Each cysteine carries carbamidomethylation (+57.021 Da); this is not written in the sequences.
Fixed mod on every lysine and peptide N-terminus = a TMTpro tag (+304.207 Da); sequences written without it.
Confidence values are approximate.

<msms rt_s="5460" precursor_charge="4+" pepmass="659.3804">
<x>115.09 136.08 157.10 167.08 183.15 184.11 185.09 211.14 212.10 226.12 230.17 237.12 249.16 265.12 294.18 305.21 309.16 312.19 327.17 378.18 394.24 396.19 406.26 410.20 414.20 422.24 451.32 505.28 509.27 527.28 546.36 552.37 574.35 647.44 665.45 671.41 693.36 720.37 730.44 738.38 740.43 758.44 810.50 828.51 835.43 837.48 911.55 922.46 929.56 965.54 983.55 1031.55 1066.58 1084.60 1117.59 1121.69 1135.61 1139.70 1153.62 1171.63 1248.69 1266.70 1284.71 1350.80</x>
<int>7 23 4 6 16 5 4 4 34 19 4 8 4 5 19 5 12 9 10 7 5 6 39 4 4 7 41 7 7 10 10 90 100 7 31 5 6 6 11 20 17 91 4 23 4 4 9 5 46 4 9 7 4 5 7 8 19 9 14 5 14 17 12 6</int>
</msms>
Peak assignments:
y1+ +K	451.32
y2+ +T	552.37
y3+ +L	665.45
y4+ +Y	828.51
y5+ +T	929.56
y7+ +PI	1139.70
y9+ +PN	1350.80
b1+ +T	406.26
b3+ +PA	574.35
b4+ +P	671.41
b5+ +S	758.44
b7+ +PQ	983.55
b8+ +T	1084.60
b9+ +S	1171.63
b10+ +I	1284.71
y3-H2O+	647.44
y4-H2O+	810.50
y5-H2O+	911.55
y7-H2O+	1121.69
b5-H2O+	740.43
b6-H2O+	837.48
b7-H2O+	965.54
b9-H2O+	1153.62
b10-H2O+	1266.70
a3+	546.36
a5+	730.44
internal-PS-CO	157.10
internal-PS-H2O	167.08
internal-IP-CO	183.15
internal-PN-CO	184.11
internal-PS	185.09
internal-IP	211.14
internal-PN	212.10
internal-PQ	226.12
internal-TY-CO	237.12
internal-TY	265.12
internal-PIT-H2O	294.18
internal-PNP	309.16
internal-PIT	312.19
internal-PQT	327.17
internal-PSPQ	410.20
internal-SPQT	414.20
internal-IPNP	422.24
internal-PQTSI	527.28
imm Y	136.08
whole tag	305.21
Peptide: TPAPSPQTSIPNPITYLTK
ID confidence: near certain
Mods: only the fixed ones; Mass error: -0.0 ppm; Share of listed intensity explained: 86%; Backbone bonds with an ion: 14 of 18; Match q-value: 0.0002; Organism: Rattus norvegicus; Neutral mass: 2633.492 Da

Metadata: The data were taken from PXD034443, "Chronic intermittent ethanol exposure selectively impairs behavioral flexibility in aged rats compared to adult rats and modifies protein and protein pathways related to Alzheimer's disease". The sample was obtained from Rattus norvegicus. Sample details: material: hippocampus; time: young adult (8 weeks old at start); tmt mix: ethanol gavage and water gavage rats; fraction: 17. Digestion was done with trypsin. Instrument: Q Exactive HF.